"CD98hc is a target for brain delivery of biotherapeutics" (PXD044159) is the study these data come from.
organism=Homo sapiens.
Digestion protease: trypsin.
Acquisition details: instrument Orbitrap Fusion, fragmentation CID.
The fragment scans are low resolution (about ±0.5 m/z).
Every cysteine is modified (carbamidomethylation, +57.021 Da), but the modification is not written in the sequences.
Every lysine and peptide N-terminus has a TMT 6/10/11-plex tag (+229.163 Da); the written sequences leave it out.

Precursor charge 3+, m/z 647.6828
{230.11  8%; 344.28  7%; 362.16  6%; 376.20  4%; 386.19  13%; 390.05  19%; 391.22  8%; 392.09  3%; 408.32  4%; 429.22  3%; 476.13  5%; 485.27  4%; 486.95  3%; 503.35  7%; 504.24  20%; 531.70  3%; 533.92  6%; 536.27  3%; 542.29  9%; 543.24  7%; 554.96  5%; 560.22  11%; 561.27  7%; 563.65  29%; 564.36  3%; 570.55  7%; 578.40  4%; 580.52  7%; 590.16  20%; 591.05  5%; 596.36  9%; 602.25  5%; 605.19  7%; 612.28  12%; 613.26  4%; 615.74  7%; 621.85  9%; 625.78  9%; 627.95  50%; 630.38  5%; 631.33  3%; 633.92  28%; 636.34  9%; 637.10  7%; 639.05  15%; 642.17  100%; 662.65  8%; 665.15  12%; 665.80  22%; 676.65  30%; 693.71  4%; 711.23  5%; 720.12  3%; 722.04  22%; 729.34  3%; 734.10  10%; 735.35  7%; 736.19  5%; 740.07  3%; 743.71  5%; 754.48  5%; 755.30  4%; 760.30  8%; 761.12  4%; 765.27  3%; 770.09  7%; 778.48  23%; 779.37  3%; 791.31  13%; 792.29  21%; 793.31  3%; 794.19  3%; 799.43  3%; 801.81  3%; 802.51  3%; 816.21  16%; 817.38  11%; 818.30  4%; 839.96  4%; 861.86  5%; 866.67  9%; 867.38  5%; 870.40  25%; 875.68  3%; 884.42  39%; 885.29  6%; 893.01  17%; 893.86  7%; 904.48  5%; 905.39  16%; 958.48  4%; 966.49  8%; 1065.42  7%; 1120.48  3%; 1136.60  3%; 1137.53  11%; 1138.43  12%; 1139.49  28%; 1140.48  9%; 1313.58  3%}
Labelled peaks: 386.19 [b1], 563.65 [b7 2+], 590.16 [y5], 591.05 [y5 M+1], 612.28 [b3], 613.26 [b3 M+1], 665.80 [y11 2+], 676.65 [b9 2+], 778.48 [y13 2+], 816.21 [y7], 817.38 [y7 M+1], 884.42 [b13 2+]
Candidate: RPEMLLRPESCPAR [95%]
Modifications: only the fixed ones; Precursor mass error: -1.1 ppm; Cleavages seen: 5 of 13; Source protein: Agrin (AGRN, O00468); Location: 339-352; Taxon: Homo sapiens; Precursor neutral mass: 1940.027 Da; Residues the ladder does not order: P2-E3, M4-R7, P8-E9, S10-A13